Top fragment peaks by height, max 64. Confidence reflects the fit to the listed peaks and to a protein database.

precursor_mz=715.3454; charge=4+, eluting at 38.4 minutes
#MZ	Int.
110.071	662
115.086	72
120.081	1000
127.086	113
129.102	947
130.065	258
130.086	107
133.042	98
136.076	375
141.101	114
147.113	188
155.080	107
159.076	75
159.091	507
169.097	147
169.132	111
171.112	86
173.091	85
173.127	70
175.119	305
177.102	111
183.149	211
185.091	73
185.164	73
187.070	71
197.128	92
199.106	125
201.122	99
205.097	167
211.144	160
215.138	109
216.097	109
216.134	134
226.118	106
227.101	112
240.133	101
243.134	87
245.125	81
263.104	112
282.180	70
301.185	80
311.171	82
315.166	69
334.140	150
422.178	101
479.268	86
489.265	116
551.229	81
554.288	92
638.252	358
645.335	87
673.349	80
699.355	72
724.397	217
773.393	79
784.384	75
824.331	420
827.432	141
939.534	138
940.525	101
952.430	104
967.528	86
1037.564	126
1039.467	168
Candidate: FGELGPRPIHGQWSAWSKWSEC[Carbamidomethyl]SR
Confidence in the match: highly likely
Runners-up: nothing close
Chemical formula: C129H184N38O35S
Calculated monoisotopic mass: 2857.3507 Da
Mass error: +0.6 ppm
Intensity explained: 55%
Residues the ladder does not order: F1-G2, L4-I9, H10-Q12, W13-W16, C22-S23
Peak identities: 175.119 y1 | 422.178 y3 | 551.229 y4 | 638.252 y5 | 824.331 y6 | 952.430 y7 | 1039.467 y8 | 205.097 b2 | 334.140 b3 | 967.528 b9 | 645.335 b12^2 | 245.125 y2-NH3 | 773.393 b14-NH3^2 | 177.102 a2 | 939.534 a9 | 127.086 internal-GP-CO | 155.080 internal-GP | 159.076 internal-SA | 171.112 internal-LG | 183.149 internal-PI-CO | 187.070 internal-GE | 211.144 internal-PI | 215.138 internal-EL-CO | 216.134 internal-SK | 243.134 internal-EL | 110.071 imm. H | 120.081 imm. F | 133.042 imm. C(cam) | 159.091 imm. W

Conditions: The sample: run type: standard. Fragmentation: HCD. The peptides are synthetic standards.